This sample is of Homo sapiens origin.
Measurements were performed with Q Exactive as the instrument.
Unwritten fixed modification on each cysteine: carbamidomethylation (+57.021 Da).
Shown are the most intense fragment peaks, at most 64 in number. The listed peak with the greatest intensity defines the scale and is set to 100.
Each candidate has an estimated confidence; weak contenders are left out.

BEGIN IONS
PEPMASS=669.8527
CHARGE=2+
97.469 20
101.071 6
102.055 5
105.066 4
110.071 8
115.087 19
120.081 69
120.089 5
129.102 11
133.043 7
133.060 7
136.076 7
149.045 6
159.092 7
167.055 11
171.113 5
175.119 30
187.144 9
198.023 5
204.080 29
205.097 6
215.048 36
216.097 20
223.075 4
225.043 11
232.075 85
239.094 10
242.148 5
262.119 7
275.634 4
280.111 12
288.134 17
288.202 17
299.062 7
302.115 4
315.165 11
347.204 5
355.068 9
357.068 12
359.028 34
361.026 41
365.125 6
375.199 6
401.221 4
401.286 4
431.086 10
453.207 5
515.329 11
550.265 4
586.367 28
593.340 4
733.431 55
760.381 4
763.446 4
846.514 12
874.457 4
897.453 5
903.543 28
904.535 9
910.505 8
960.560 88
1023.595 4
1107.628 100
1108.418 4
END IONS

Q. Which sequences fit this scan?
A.
- ACFGGLFANLIR | 99%

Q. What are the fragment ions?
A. 175.119 (y1+); 288.202 (y2+); 401.286 (y3+); 515.329 (y4+); 586.367 (y5+); 733.431 (y6+); 846.514 (y7+); 903.543 (y8+); 960.560 (y9+); 1107.628 (y10+); 232.075 (b2+); 204.080 (a2+); 171.113 (internal GL); 205.097 (internal FG); 262.119 (internal FGG); 365.125 (internal CFG); 375.199 (internal FGGL); 120.081 (imm F); 133.043 (imm C(cam)); 904.535 (y8+ iso1)

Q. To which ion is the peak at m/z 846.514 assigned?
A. At m/z 846.514 the ion is y7+, which denotes the last 7 residues (LFANLIR), charge 1+.

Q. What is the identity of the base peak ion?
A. m/z 1107.628 is assigned as y10+, that is, the last 10 residues (FGGLFANLIR), charge 1+.

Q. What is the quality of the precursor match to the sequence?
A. The theoretical m/z is 669.8530, which gives an error of -0.4 ppm.

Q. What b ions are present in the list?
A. b2.